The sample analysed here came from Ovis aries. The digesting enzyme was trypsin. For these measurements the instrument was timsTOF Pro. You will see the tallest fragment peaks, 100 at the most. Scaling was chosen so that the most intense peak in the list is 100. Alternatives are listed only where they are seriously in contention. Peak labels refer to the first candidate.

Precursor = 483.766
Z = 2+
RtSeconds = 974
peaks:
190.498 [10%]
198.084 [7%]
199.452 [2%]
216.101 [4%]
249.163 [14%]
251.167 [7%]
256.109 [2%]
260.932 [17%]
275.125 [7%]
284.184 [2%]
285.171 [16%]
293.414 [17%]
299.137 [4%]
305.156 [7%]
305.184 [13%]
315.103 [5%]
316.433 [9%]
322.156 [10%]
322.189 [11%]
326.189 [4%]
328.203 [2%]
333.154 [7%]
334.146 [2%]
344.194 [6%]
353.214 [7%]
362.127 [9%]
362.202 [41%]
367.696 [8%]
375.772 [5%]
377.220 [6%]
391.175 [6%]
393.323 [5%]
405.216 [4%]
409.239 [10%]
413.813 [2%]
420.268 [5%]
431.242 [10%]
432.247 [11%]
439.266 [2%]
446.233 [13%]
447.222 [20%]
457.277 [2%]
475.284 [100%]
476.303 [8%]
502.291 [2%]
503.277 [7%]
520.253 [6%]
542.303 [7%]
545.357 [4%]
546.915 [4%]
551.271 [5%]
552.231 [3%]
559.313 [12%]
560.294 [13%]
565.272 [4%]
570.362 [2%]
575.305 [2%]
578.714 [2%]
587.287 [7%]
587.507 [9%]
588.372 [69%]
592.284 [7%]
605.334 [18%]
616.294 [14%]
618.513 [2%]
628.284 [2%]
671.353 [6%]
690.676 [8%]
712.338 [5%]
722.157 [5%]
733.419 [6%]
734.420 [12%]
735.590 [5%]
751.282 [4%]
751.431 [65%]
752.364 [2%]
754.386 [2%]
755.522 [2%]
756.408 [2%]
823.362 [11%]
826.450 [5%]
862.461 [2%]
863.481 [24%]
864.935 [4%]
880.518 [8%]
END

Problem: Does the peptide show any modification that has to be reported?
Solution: No.

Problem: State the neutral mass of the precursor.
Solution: 965.517 Da [(m/z − 1.00728) × 2].

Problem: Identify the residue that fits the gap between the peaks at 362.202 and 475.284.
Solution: Gap 113.082: leucine or isoleucine (L/I), residue mass 113.084.

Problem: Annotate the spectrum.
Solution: 475.284 y5; 588.372 y6; 751.431 y7; 362.202 y4; 605.334 b5; 305.184 y3; 734.420 y7-NH3; 431.242 y8-H2O++; 198.084 b2-H2O; 733.419 y7-H2O; 344.194 y4-H2O; 405.216 internal QYL; 216.101 b2; 457.277 y5-H2O; 570.362 y6-H2O; 862.461 y8-NH3

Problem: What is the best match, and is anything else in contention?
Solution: SQYLLGGTK (confident)

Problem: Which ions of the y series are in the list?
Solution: y3, y4, y5, y6 and y7.

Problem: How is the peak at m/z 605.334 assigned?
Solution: Ion b5 is the peak at m/z 605.334: the first 5 residues (SQYLL), charge 1+.

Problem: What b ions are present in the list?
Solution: b2 and b5.